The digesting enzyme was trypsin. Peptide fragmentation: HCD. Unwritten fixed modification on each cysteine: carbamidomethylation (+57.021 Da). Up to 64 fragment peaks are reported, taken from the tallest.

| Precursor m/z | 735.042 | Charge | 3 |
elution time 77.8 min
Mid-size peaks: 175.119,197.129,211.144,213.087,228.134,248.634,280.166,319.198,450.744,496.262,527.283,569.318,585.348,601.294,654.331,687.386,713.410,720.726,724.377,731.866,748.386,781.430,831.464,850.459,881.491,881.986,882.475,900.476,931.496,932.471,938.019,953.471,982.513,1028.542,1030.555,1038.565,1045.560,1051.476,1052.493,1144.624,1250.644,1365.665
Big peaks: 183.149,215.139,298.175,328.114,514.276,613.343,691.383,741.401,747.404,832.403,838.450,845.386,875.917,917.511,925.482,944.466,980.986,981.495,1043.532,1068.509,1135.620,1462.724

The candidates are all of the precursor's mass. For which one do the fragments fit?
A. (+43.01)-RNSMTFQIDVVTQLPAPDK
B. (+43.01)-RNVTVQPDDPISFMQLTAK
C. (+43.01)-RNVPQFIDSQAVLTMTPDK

The answer is B, (+43.01)-RNVTVQPDDPISFMQLTAK. b and y ions matched in the spectrum: 1 for A, 15 for B and 0 for C.

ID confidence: 99%
Annotated peaks: b6 741.401, y8 925.482, b9 1068.509, b5 613.343, y10 1135.620, int(PDD) 328.114, int(PI-CO) 183.149, int(PIS) 298.175, b4 514.276, int(LT) 215.139, y13 1462.724, b7 838.450, y6 691.383, y9 1038.565, b9-NH3 1051.476, int(PI) 211.144, b4-H2O 496.262, y3 319.198, y11 1250.644, a6 713.410, int(PIS-H2O) 280.166, b8 953.471, a5 585.348, b6-NH3 724.377, b4-H2O++ 248.634, int(VQ) 228.134, int(LT-H2O) 197.129, b12 1365.665, y13++ 731.866, int(PD) 213.087